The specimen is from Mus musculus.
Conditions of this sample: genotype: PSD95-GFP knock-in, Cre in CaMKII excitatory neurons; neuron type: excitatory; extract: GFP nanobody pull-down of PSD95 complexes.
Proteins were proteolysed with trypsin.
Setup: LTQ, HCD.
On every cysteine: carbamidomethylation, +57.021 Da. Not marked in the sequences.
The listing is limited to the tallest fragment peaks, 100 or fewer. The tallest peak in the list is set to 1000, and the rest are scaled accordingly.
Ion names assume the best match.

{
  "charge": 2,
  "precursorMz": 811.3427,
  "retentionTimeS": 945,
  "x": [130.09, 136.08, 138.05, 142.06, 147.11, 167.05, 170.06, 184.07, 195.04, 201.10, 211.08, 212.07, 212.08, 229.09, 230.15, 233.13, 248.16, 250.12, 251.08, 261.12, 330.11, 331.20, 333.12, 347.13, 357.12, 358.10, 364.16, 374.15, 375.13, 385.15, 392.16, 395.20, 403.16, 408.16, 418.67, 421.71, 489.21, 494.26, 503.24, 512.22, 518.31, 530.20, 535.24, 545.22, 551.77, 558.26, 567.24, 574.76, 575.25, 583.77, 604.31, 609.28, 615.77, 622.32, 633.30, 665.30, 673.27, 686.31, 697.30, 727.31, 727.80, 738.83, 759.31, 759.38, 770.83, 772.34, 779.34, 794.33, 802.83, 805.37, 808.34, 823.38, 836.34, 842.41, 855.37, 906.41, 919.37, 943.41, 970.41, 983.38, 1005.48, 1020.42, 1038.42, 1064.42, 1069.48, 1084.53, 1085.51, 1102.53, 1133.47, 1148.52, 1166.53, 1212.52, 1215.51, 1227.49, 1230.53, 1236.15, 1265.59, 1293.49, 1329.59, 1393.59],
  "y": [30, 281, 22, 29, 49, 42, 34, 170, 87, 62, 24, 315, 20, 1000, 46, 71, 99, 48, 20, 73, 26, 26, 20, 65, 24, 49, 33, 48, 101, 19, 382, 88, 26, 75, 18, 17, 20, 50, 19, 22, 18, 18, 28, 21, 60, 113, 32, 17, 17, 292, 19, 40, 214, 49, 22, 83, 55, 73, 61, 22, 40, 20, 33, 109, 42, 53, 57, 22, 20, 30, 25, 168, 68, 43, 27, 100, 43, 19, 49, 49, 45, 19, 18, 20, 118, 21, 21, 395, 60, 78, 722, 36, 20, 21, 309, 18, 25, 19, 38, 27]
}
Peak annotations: 147.11 (y1 +K), 248.16 (y2 +T), 395.20 (y3 +M[+15.9949]), 558.26 (y4 +Y), 686.31 (y5 +Q), 823.38 (y6 +H), 970.41 (y7 +M[+15.9949]), 1133.47 (y8 +Y), 567.24 (y8++), 1230.53 (y9 +P), 615.77 (y9++), 1393.59 (y10 +Y), 697.30 (y10++), 229.09 (b2 +NN), 392.16 (b3 +Y), 489.21 (b4 +P), 1064.42 (b8), 1227.49 (b9 +Y), 130.09 (y1-NH3), 230.15 (y2-H2O), 331.20 (y3-CH4SO), 494.26 (y4-CH4SO), 622.32 (y5-CH4SO), 759.38 (y6-CH4SO), 805.37 (y6-H2O), 906.41 (y7-CH4SO), 1069.48 (y8-CH4SO), 535.24 (y8-CH4SO++), 1166.53 (y9-CH4SO), 1212.52 (y9-H2O), 583.77 (y9-CH4SO++), 1329.59 (y10-CH4SO), 665.30 (y10-CH4SO++), 211.08 (b2-H2O), 212.07 (b2-NH3), 374.15 (b3-H2O), 375.13 (b3-NH3), 201.10 (a2), 364.16 (a3), 779.34 (parent-CH4SO++), 802.83 (parent-NH3++), 233.13 (internal YP-CO), 261.12 (internal YP), 408.16 (internal PYM[+15.9949]), 545.22 (internal PYM[+15.9949]H), 673.27 (internal PYM[+15.9949]HQ), 836.34 (internal PYM[+15.9949]HQY), 136.08 (Y immonium)
Leading candidate: NNYPYM[+15.9949]HQYM[+15.9949]TK (0.99)
Elemental formula: C71H100N18O22S2
Matched intensity: 74%
Protein match: Glutamate receptor ionotropic, NMDA 2A (Grin2a, P35436)
Residues: 696-707
Taxon: Mus musculus